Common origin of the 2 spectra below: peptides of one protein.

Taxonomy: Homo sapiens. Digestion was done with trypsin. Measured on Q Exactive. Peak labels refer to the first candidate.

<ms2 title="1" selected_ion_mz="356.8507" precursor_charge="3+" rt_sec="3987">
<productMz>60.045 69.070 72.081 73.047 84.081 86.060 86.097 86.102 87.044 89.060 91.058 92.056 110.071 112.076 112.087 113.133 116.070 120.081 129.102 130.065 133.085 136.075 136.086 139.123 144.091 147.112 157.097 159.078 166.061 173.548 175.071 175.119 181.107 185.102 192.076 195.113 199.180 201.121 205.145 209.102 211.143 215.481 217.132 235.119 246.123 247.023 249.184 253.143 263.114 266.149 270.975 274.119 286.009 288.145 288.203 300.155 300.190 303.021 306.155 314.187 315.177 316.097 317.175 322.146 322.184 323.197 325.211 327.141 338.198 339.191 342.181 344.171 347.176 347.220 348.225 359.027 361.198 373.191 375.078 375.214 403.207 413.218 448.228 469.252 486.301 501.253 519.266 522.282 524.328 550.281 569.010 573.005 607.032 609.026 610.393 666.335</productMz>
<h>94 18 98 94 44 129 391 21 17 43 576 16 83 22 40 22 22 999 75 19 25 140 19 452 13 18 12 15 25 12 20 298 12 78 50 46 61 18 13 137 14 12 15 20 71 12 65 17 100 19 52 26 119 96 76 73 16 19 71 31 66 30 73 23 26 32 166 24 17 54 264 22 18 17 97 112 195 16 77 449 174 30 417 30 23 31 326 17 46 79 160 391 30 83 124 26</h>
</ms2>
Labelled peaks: 175.119 -> y1, 361.198 -> y2, 448.228 -> y3, 519.266 -> y4, 666.335 -> y5, 209.102 -> b2, 306.155 -> b3, 403.207 -> b4, 550.281 -> b5, 344.171 -> y2-NH3, 501.253 -> y4-H2O, 373.191 -> y6-H2O 2+, 288.145 -> b3-H2O, 181.107 -> a2, 375.214 -> a4, 522.282 -> a5, 342.181 -> internal PPF, 413.218 -> internal PPFA, 60.045 -> Imm-S, 110.071 -> Imm-H, 112.087 -> Imm-R-NH3, 120.081 -> Imm-F
What it could be:
1. AHPPFASWR (very high, 99%)

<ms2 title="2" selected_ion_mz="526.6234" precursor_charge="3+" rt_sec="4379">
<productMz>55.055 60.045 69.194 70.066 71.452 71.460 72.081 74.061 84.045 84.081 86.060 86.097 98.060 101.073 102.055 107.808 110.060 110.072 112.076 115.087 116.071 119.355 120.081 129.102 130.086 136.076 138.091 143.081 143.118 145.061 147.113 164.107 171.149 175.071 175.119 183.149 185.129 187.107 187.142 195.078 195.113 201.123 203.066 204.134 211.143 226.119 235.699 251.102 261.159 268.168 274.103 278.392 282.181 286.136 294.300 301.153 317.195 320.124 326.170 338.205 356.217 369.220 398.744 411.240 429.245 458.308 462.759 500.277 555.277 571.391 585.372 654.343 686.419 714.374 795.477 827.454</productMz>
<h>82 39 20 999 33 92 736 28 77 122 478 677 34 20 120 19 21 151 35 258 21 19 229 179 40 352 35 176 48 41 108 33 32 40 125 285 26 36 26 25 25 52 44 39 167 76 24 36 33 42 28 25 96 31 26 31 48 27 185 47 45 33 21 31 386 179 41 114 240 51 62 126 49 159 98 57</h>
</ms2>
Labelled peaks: 147.113 -> y1, 74.061 -> y1 2+, 204.134 -> y2, 429.245 -> y4, 500.277 -> y5, 714.374 -> y7, 827.454 -> y8, 462.759 -> y9 2+, 211.143 -> b2, 282.181 -> b3, 369.220 -> b4, 555.277 -> b6, 654.343 -> b7, 129.102 -> y1-H2O, 130.086 -> y1-NH3, 187.107 -> y2-NH3, 183.149 -> a2, 145.061 -> internal SG, 185.129 -> internal LA, 226.119 -> internal PQ, 268.168 -> internal VAP, 274.103 -> internal SGE, 326.170 -> internal EVP, 60.045 -> Imm-S, 70.066 -> Imm-P, 72.081 -> Imm-V, 84.045 -> Imm-E-H2O, 84.081 -> Imm-K-NH3, 86.097 -> Imm-L/I, 102.055 -> Imm-E
What it could be:
1. PLASGEVPLDVAPQGK (very high, 99%)

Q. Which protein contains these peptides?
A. Beta-galactosidase (lacZ, P00722, Escherichia coli).

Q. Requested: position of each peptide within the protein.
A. AHPPFASWR (30-38), PLASGEVPLDVAPQGK (663-678).

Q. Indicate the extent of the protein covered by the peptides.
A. Together they cover 25 out of 1024 residues (2%).